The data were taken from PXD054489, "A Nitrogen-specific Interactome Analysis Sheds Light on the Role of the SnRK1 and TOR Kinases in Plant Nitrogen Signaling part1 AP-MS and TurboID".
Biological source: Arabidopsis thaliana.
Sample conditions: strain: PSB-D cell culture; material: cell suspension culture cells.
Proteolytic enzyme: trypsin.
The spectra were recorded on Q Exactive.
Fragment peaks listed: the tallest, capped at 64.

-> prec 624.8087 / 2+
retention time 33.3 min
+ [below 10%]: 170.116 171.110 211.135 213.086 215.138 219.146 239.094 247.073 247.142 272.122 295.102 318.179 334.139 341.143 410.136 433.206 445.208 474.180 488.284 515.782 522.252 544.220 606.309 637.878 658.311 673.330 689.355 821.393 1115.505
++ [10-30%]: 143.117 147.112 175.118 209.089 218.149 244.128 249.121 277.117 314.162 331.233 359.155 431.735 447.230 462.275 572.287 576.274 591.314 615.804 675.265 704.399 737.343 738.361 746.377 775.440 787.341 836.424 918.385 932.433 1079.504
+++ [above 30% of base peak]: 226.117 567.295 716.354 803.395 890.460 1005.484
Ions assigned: y1 = 147.112 | y2 = 218.149 | b2-H2O = 226.117 | b2 = 244.128 | y3 = 331.233 | b3-H2O = 341.143 | b3 = 359.155 | AIEM internal = 445.208 | y4 = 462.275 | b4 = 474.180 | y10(2+) = 567.295 | y5 = 591.314 | prec-H2O(2+) = 615.804 | y6 = 704.399 | y7 = 775.440 | b7 = 787.341 | y8 = 890.460 | b8 = 918.385 | y9 = 1005.484
What it could be: {"DKDDAIEMLAK": "firm, 99%"}
Mods: none
Monoisotopic mass: 1247.6068 Da
Error: -3.1 ppm
Share of listed intensity explained: 47%
Bonds covered: 10 of 10
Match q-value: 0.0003
Precursor neutral mass: 1247.603 Da
Order not fixed by the main ion series: none